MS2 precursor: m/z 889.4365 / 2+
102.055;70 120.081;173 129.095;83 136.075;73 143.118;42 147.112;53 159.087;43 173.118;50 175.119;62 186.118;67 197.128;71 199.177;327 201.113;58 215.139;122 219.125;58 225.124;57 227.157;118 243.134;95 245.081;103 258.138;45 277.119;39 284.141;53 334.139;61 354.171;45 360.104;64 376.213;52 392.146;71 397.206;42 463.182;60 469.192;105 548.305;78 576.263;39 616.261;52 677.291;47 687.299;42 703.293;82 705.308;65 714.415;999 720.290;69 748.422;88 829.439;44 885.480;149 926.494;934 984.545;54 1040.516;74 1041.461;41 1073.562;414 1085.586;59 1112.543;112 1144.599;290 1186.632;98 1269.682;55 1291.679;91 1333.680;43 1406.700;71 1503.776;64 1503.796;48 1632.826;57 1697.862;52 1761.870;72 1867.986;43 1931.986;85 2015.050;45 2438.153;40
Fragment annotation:
a1: 102.055
imm. F: 120.081
y1: 175.119
a2: 215.139
b2-H2O: 225.124
b2: 243.134
int(DFA): 334.139
int(EDF): 392.146
int(EDFA): 463.182
b4-H2O: 469.192
b5-H2O: 616.261
b6-H2O: 687.299
b6: 705.308
y6: 714.415
y7: 829.439
y8: 926.494
y9: 1073.562
y10: 1144.599
y11: 1291.679
y12: 1406.700
Candidate: ELEDFAFPDPETIVR
Probability correct: 99%
Runners-up: none found
Modified residues: none; Formula: C81H120N18O27; Theoretical neutral mass: 1776.8570 Da; Mass error: +0.8 ppm; Observed mass: 1776.858 Da; Residues the ladder does not order: E1-L2, P10-V14

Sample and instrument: Digestion: trypsin.